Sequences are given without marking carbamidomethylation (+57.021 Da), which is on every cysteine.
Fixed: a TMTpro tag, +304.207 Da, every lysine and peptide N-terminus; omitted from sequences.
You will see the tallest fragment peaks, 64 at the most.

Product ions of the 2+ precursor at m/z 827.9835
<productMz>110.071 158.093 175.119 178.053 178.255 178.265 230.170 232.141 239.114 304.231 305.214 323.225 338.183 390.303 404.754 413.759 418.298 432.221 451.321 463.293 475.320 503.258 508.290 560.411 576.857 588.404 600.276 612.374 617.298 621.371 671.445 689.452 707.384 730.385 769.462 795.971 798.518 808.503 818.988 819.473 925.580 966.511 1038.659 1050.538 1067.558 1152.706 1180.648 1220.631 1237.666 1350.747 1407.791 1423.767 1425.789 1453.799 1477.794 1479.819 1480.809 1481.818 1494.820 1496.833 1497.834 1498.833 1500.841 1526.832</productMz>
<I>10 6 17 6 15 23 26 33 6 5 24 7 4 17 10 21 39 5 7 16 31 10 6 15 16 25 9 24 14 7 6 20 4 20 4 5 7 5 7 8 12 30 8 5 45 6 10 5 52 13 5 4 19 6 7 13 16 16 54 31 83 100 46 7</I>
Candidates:
#1 LGITHVLNAAEGR: 99%
Modified residues: only the fixed ones
Formula: C66[13C]7H124N20[15N]2O21
Mass error: +2.3 ppm
Matched intensity: 49%
Bonds covered: 10 of 12
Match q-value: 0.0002
Protein's organism: Mus musculus
Stretches of unproven order: H5-V6, A10-E11
Fragment annotation:
175.119	y1
232.141	y2
432.221	y4
503.258	y5
617.298	y6
730.385	y7
966.511	y9
1067.558	y10
1180.648	y11
1237.666	y12
418.298	b1
475.320	b2
588.404	b3
689.452	b4
925.580	b6
463.293	b6++
1038.659	b7
1152.706	b8
576.857	b8++
612.374	b9++
158.093	y1-NH3
600.276	y6-NH3
1050.538	y10-NH3
1220.631	y12-NH3
671.445	b4-H2O
808.503	b5-H2O
390.303	a1
560.411	a3
819.473	prec-NH3++
239.114	internal TH
338.183	internal THV
110.071	imm. H
305.214	cleaved tag

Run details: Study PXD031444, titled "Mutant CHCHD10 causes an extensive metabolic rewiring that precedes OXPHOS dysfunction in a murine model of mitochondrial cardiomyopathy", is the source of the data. Sample origin: Mus musculus. The sample: material: heart. The digestion used trypsin. MS2 spectra: HCD, acquired on Orbitrap Fusion Lumos.